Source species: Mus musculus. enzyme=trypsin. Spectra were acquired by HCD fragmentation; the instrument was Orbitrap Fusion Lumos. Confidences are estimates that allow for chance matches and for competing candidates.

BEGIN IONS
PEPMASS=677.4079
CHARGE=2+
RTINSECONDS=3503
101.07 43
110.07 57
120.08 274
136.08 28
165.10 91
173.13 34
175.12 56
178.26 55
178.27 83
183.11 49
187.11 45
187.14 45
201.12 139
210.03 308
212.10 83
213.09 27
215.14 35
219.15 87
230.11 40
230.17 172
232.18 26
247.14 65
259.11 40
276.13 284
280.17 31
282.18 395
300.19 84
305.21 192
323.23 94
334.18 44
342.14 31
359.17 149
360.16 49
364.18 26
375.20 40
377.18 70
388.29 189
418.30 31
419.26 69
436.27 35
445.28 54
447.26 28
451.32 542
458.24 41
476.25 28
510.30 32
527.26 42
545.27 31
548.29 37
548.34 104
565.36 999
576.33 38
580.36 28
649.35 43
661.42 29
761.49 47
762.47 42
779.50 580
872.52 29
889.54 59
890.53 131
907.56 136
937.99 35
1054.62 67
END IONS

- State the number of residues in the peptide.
  It contains 9 residues.

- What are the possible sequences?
  LSVFQTINK[TMTpro] (99%)

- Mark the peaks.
  101.07: imm(Q)
120.08: imm(F)
173.13: a2+
183.11: b2-H2O+
187.11: internal SV
187.14: internal TI-CO
201.12: b2+
212.10: internal QT-H2O
215.14: internal TI
219.15: internal VF-CO
230.11: internal QT
247.14: internal VF
276.13: internal FQ
282.18: b3-H2O+
300.19: b3+
305.21: cleaved tag
334.18: internal SVF
359.17: internal FQT-H2O
375.20: internal VFQ
377.18: internal FQT
419.26: a4+
445.28: y5-H2O++
447.26: b4+
451.32: y1+
476.25: internal VFQT
548.34: y2-NH3+
565.36: y2+
661.42: y3-NH3+
761.49: y4-H2O+
762.47: y4-NH3+
779.50: y4+
889.54: y5-H2O+
890.53: y5-NH3+
907.56: y5+
1054.62: y6+

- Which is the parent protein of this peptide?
  Monocarboxylate transporter 1 (Slc16a1, P53986), residues 236 to 244.

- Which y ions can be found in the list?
  y1, y2, y4, y5 and y6.

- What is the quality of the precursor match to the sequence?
  That is an error of +1.8 ppm, since the calculated m/z is 677.4067.

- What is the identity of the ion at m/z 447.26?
  What appears at m/z 447.26 is b4+, namely the first 4 residues (LSVF), charge 1+.